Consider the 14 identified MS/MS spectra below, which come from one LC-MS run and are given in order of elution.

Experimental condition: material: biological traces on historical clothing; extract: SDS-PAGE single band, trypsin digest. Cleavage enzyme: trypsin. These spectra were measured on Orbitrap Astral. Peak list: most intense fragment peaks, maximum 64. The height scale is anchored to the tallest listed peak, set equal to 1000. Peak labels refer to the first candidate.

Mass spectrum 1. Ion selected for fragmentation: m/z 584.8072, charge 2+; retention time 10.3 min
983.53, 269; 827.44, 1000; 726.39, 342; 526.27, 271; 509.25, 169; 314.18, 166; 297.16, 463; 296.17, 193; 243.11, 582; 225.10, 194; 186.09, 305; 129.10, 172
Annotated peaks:
- 526.27: y5
- 726.39: y7
- 827.44: y8
- 983.53: y10
- 186.09: b2
- 243.11: b3
- 129.10: y1-H2O
- 509.25: y5-NH3
- 225.10: b3-H2O
Peptide call: ANGVTSIQGHGK
Probability: 0.90
Molecular formula: C48H81N17O17; Calculated monoisotopic mass: 1167.5996 Da; Observed mass: 1167.600 Da; Residues the ladder does not order: A1-N2, S6-I7, Q8-K12

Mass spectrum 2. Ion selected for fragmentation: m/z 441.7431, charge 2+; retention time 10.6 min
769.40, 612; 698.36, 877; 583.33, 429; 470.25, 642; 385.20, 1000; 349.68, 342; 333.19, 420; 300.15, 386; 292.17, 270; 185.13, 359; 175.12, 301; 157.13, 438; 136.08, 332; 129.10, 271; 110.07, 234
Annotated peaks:
- 175.12: y1
- 333.19: y3
- 470.25: y4
- 583.33: y5
- 292.17: y5^2
- 698.36: y6
- 349.68: y6^2
- 769.40: y7
- 385.20: y7^2
- 185.13: b2
- 300.15: b3
- 157.13: a2
- 110.07: imm. H
Peptide call: IADIHSAR
Probability: 0.99
Molecular formula: C37H63N13O12; Calculated monoisotopic mass: 881.4719 Da; Observed mass: 881.472 Da; Residues the ladder does not order: S6-A7

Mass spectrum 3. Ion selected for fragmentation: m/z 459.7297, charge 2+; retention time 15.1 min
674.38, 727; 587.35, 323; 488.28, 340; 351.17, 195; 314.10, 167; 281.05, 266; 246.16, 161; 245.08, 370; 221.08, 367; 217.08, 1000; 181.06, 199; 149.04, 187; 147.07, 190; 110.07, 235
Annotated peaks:
- 246.16: y2
- 488.28: y4
- 587.35: y5
- 674.38: y6
- 245.08: b2
- 314.10: b3-H2O
- 217.08: a2
Peptide call: DESVELAR
Probability: 0.99
Molecular formula: C37H63N11O16; Calculated monoisotopic mass: 917.4454 Da; Observed mass: 917.445 Da; Residues the ladder does not order: D1-E2, E5-L6, A7-R8

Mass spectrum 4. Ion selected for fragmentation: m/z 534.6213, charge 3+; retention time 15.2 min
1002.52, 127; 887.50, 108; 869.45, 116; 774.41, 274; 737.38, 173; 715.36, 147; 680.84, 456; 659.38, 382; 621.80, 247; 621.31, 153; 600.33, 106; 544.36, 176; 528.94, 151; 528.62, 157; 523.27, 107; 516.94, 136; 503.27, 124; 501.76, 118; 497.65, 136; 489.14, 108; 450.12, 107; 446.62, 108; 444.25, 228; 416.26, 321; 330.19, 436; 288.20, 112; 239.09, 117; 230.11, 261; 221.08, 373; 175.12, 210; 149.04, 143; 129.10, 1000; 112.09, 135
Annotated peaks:
- 175.12: y1
- 288.20: y2
- 416.26: y3
- 544.36: y4
- 659.38: y5
- 330.19: y5^2
- 774.41: y6
- 887.50: y7
- 444.25: y7^2
- 1002.52: y8
- 501.76: y8^2
- 680.84: y11^2
- 737.38: y12^2
- 600.33: b5
- 715.36: b6
- 621.31: y10-H2O^2
- 621.80: y10-NH3^2
- 528.62: precursor-H2O^3
- 528.94: precursor-NH3^3
- 230.11: int. TQ
- 112.09: imm. R-NH3
Peptide call: KLTQEDLDDKQLR
Probability: 0.99
Molecular formula: C67H116N20O25; Calculated monoisotopic mass: 1600.8420 Da; Observed mass: 1600.842 Da; Residues the ladder does not order: T3-E5

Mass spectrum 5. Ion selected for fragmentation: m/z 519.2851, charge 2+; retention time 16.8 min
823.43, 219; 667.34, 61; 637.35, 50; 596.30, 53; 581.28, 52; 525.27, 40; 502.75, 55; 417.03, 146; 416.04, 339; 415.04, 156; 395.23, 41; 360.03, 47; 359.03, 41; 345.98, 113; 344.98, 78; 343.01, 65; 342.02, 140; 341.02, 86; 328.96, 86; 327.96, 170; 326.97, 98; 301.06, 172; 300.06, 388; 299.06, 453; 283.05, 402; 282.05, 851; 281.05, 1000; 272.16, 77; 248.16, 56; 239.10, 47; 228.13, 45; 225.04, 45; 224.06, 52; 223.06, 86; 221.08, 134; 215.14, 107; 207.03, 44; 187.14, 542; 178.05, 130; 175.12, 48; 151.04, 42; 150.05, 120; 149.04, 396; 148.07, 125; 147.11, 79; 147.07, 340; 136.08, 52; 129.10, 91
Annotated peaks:
- 147.11: y1
- 248.16: y2
- 596.30: y5
- 667.34: y6
- 823.43: y8
- 215.14: b2
- 272.16: b3
- 129.10: y1-H2O
- 187.14: a2
- 136.08: imm. Y
Peptide call: TIGVAAYNTK
Probability: 0.99
Molecular formula: C46H76N12O15; Calculated monoisotopic mass: 1036.5553 Da; Observed mass: 1036.556 Da; Residues the ladder does not order: T1-I2, A6-N8

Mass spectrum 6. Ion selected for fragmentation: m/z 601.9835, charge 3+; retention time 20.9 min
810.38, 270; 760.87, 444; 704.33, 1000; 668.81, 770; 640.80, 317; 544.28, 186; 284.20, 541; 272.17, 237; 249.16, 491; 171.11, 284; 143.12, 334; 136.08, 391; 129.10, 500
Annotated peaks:
- 272.17: y2
- 544.28: y5
- 810.38: y7
- 668.81: y13^2
- 704.33: y14^2
- 760.87: y15^2
- 171.11: b2
- 284.20: b3
- 143.12: a2
Peptide call: GIILAGGPESVHEANSPR
Probability: 0.90
Molecular formula: C77H126N24O26; Calculated monoisotopic mass: 1802.9275 Da; Observed mass: 1802.929 Da; Residues the ladder does not order: G1-I2, G6-V11, H12-E13, A14-S16, P17-R18

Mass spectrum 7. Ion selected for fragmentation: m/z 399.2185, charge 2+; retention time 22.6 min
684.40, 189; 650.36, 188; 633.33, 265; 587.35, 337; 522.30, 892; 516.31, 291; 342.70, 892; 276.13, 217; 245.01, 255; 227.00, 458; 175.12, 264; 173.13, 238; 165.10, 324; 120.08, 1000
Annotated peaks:
- 175.12: y1
- 522.30: y4
- 650.36: y6
- 276.13: b3
- 633.33: y6-NH3
- 120.08: imm. F
Peptide call: FAGSFLR
Probability: 0.85
Molecular formula: C38H56N10O9; Calculated monoisotopic mass: 796.4232 Da; Observed mass: 796.422 Da; Residues the ladder does not order: A2-G3, S4-L6

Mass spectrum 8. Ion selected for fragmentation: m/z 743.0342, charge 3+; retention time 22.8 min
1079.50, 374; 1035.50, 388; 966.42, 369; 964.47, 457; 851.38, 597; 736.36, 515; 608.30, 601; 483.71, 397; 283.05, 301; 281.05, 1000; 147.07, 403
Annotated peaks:
- 608.30: y6
- 736.36: y7
- 851.38: y8
- 964.47: y9
- 1035.50: y10
- 966.42: b8
- 483.71: b8^2
- 1079.50: b9
Peptide call: TDTQDKNYIIALDQGTTSSR
Probability: 0.90
Molecular formula: C92H151N27O37; Calculated monoisotopic mass: 2226.0764 Da; Observed mass: 2226.081 Da; Residues the ladder does not order: T1-Y8, G15-R20

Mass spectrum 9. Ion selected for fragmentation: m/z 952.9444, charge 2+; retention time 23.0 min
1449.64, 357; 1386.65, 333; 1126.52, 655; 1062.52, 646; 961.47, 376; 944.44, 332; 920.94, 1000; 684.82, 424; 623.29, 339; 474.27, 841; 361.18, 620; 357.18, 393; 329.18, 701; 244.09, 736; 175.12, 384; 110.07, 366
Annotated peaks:
- 175.12: y1
- 361.18: y3
- 474.27: y4
- 1126.52: y10
- 1449.64: y13
- 244.09: b3
- 357.18: b4
- 623.29: b12^2
- 961.47: y9-CH4SO
- 1062.52: y10-CH4SO
- 329.18: a4
- 920.94: precursor-CH4SO^2
- 944.44: precursor-NH3^2
- 110.07: imm. H
Peptide call: AGDIVGEHTAM[Oxidation]FADIGER
Probability: 0.90
Molecular formula: C80H125N23O29S; Calculated monoisotopic mass: 1903.8734 Da; Observed mass: 1903.874 Da; Residues the ladder does not order: A1-D3, G6-H8, T9-F12, A13-D14, G16-E17

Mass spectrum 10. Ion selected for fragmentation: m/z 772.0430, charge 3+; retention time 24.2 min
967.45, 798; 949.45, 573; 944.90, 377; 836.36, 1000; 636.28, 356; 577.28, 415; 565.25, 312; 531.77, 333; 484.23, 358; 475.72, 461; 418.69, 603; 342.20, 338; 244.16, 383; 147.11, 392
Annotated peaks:
- 147.11: y1
- 244.16: y2
- 967.45: y8
- 484.23: y8^2
- 565.25: b6
- 636.28: b7
- 836.36: b9
- 418.69: b9^2
- 949.45: b10
- 531.77: b11^2
- 342.20: int. LID
Peptide call: HAGNNAAAELIDVAPM[Oxidation]TYSQPK
Probability: 0.90
Molecular formula: C99H156N28O34S; Calculated monoisotopic mass: 2313.1059 Da; Observed mass: 2313.107 Da; Residues the ladder does not order: H1-A6, A8-E9, D12-A14, P15-Q20

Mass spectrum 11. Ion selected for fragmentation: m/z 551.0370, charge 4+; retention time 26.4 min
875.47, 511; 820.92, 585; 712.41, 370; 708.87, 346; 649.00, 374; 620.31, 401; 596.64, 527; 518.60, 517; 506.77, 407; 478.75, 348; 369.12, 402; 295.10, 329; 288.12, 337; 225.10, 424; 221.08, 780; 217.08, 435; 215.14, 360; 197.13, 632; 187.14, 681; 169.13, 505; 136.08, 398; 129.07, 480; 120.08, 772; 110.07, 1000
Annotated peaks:
- 712.41: y6
- 875.47: y7
- 506.77: y8^2
- 708.87: y12^2
- 518.60: y13^3
- 820.92: y14^2
- 596.64: y15^3
- 620.31: y16^3
- 129.07: b2
- 169.13: int. VP-CO
- 187.14: int. TL-CO
- 197.13: int. VP
- 215.14: int. TL
- 225.10: int. SH
- 110.07: imm. H
- 120.08: imm. F
- 136.08: imm. Y
Peptide call: GATLAFSHGFSIHYNQVVPR
Probability: 0.90
Molecular formula: C101H149N29O27; Calculated monoisotopic mass: 2200.1178 Da; Observed mass: 2200.119 Da; Residues the ladder does not order: G1-A2, T3-L4, G9-I12, N15-R20

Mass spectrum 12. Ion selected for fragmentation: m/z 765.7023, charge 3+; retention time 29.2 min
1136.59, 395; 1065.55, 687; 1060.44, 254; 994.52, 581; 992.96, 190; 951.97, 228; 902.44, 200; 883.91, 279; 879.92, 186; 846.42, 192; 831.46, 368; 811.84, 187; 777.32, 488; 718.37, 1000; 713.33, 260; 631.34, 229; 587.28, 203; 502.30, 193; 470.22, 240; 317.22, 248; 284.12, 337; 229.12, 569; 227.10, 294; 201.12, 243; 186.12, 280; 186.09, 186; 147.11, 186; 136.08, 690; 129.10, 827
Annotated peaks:
- 317.22: y3
- 502.30: y5
- 631.34: y6
- 718.37: y7
- 831.46: y8
- 994.52: y9
- 1065.55: y10
- 1136.59: y11
- 777.32: b8
- 1060.44: b11
- 284.12: b3-NH3
- 186.09: int. NA
- 186.12: int. KG
- 201.12: int. LS
- 227.10: int. PE
- 136.08: imm. Y
Peptide call: GDKGM[Oxidation]NASPEGVAAYLSENAGKL
Probability: 0.90
Molecular formula: C96H155N27O36S; Calculated monoisotopic mass: 2294.0849 Da; Observed mass: 2294.085 Da; Residues the ladder does not order: G1-S8, P9-G11, N19-A20, G21-L23

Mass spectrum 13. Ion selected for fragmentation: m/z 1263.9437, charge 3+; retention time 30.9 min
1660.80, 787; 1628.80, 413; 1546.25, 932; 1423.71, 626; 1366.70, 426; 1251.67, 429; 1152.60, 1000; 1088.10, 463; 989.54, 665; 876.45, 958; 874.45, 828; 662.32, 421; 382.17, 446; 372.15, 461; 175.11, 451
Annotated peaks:
- 662.32: y6
- 876.45: y8
- 989.54: y9
- 1152.60: y10
- 1251.67: y11
- 1366.70: y12
- 1423.71: y13
- 874.45: y16^2
- 372.15: b5
Peptide call: GAGDAVGATPM[Oxidation]DRPEWTTVNPLNGDVYLTLTNNSAR
Probability: 0.90
Molecular formula: C161H253N47O57S; Calculated monoisotopic mass: 3788.8064 Da; Observed mass: 3788.809 Da; Residues the ladder does not order: G1-A5, V6-N20, P21-N23, T29-L30, T31-R36

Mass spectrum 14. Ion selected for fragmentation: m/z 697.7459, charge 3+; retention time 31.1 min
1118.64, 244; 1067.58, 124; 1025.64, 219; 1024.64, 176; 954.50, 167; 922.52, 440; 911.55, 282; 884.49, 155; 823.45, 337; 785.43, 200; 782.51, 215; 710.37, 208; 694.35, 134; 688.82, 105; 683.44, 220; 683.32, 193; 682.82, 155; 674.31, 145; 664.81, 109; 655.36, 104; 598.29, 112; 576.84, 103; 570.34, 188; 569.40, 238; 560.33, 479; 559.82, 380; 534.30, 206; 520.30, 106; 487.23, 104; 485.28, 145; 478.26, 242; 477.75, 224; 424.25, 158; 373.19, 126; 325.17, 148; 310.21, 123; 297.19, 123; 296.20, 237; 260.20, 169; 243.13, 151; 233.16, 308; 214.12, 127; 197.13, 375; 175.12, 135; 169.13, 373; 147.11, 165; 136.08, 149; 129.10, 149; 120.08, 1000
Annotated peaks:
- 147.11: y1
- 260.20: y2
- 569.40: y5
- 683.44: y6
- 782.51: y7
- 911.55: y8
- 1024.64: y9
- 655.36: b5
- 954.50: b8
- 477.75: b8^2
- 1067.58: b9
- 534.30: b9^2
- 129.10: y1-H2O
- 233.16: a2
- 310.21: int. PLV
- 424.25: int. VNPL
- 120.08: imm. F
- 478.26: b8^2 isotope
- 1025.64: y9 isotope
Peptide call: LFKEHDLALLEVNPLVIK
Probability: 0.99
Molecular formula: C99H163N23O26; Calculated monoisotopic mass: 2090.2140 Da; Observed mass: 2090.216 Da; Residues the ladder does not order: L1-H5, D6-A8, P14-V16